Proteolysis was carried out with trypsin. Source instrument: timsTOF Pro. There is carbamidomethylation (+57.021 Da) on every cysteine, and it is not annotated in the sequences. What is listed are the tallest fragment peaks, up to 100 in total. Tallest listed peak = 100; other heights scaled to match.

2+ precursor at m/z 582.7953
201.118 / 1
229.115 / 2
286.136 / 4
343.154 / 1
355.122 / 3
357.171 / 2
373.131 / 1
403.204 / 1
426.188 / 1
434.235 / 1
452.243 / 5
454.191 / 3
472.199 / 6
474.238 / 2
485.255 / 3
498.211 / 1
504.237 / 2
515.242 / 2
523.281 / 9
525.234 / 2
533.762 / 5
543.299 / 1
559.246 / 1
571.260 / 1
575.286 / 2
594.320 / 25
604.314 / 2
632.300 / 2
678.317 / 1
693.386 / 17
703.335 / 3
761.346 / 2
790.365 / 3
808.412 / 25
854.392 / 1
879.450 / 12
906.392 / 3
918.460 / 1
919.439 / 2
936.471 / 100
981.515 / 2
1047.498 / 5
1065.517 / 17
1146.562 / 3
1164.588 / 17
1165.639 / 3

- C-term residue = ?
  It is lysine (K).

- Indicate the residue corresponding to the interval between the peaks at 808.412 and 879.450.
  They sit 71.038 apart, and that matches alanine (A) (residue mass 71.037).

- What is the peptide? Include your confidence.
  1. VEGADVAAFASK (confident, 99%)

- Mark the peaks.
  - y4, 452.243
- y5, 523.281
- y6, 594.320
- y7, 693.386
- y8, 808.412
- y9, 879.450
- y10, 936.471
- y11, 1065.517
- b2, 229.115
- b3, 286.136
- b4, 357.171
- b5, 472.199
- b6, 571.260
- y4-18, 434.235
- y10-18, 918.460
- y10-17, 919.439
- y11-18, 1047.498
- b5-18, 454.191
- a2, 201.118
- int EGAD, 373.131

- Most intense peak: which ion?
  m/z: 936.471 | Ion: y10 | Description: the last 10 residues (GADVAAFASK), charge 1+